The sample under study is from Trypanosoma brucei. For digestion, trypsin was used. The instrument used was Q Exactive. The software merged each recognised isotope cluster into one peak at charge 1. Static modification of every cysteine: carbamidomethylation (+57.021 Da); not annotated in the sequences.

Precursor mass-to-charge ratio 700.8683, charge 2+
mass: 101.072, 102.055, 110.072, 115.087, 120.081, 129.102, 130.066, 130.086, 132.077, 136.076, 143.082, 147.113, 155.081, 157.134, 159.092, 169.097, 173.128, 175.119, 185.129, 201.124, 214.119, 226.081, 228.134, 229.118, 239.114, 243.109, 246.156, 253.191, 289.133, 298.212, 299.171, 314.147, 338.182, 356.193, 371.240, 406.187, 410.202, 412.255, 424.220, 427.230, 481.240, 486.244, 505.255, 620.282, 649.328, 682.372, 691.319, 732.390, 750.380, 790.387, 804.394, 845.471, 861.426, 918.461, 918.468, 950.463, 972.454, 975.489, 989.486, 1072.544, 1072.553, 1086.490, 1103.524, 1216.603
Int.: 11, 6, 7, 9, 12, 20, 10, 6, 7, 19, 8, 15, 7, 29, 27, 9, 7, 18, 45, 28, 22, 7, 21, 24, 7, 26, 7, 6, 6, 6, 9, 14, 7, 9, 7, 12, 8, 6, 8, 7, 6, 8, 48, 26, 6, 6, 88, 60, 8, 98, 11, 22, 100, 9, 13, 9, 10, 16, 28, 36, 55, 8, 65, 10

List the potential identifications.
ALINQAVADVCAR
ID confidence: secure
Other candidates: nothing close

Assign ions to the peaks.
imm. Q at 101.072, a2 at 157.134, y1 at 175.119, b2 at 185.129, internal IN at 228.134, internal NQ at 243.109, y2 at 246.156, b3 at 298.212, internal QAV at 299.171, internal NQA at 314.147, internal INQ at 356.193, y3 at 406.187, b4 at 412.255, internal INQA at 427.230, y9-H2O++ at 486.244, y4 at 505.255, y5 at 620.282, y6 at 691.319, y7 at 790.387, y8 at 861.426, y9-NH3 at 972.454, y9 at 989.486, y10 at 1103.524, y11 at 1216.603

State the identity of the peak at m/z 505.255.
The ion at m/z 505.255 is y4, corresponding to the last 4 residues (VCAR), charge 1+.

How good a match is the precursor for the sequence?
Calculated m/z: 700.8694; error: -1.5 ppm.

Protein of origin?
ATP-dependent DEAD/H RNA helicase, putative (Tb03.48O8.220, Q582X2), residues 1080 to 1092.

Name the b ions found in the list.
b2, b3 and b4.